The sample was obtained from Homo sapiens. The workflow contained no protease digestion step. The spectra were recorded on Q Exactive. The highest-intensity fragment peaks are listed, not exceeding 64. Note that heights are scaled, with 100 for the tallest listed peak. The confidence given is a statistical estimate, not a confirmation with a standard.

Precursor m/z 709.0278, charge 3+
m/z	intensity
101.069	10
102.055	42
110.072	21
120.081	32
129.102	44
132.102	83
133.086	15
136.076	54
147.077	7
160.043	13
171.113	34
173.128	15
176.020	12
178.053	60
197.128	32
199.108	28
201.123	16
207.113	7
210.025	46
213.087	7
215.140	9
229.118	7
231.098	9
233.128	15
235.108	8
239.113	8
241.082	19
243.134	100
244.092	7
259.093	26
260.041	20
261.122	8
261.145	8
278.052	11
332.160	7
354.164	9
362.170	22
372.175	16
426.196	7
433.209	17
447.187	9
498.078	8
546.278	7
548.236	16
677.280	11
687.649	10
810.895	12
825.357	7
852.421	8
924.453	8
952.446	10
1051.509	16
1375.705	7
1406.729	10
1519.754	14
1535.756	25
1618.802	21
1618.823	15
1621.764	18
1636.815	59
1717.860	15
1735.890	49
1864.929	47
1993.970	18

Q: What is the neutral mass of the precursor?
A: 2124.062 Da, obtained as 3 × (m/z − 1.00728).

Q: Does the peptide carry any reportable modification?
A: No, none to report.

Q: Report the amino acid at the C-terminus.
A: L/I = leucine or isoleucine.

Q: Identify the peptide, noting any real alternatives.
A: TPYADEFKVKIDQTVEEL
Confidence in the match: 99%

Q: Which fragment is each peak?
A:
  102.055 E immonium
  120.081 F immonium
  132.102 y1
  136.076 Y immonium
  171.113 a2
  173.128 int(TV-CO)
  199.108 b2
  201.123 int(TV)
  207.113 int(YA-CO)
  229.118 int(ID)
  231.098 int(EE-CO)
  233.128 int(PY-CO)
  235.108 int(YA)
  241.082 int(EE-H2O)
  243.134 y2-H2O
  244.092 int(DQ)
  259.093 int(EE)
  261.122 int(PY)
  261.145 y2
  332.160 int(PYA)
  362.170 b3
  372.175 y3-H2O
  433.209 b4
  447.187 int(PYAD)
  548.236 b5
  677.280 b6
  924.453 b16-NH3++
  952.446 b8
  1051.509 b9
  1618.802 b14-H2O
  1636.815 b14
  1735.890 b15
  1864.929 b16
  1993.970 b17

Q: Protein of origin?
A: Apolipoprotein A-IV (APOA4, P06727), residues 202 to 219.

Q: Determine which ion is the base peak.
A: m/z 243.134 is due to y2-H2O, that is, the last 2 residues (EL), charge 1+ after loss of water.

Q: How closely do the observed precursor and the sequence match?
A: By calculation the m/z is 709.0282, which means an error of -0.5 ppm.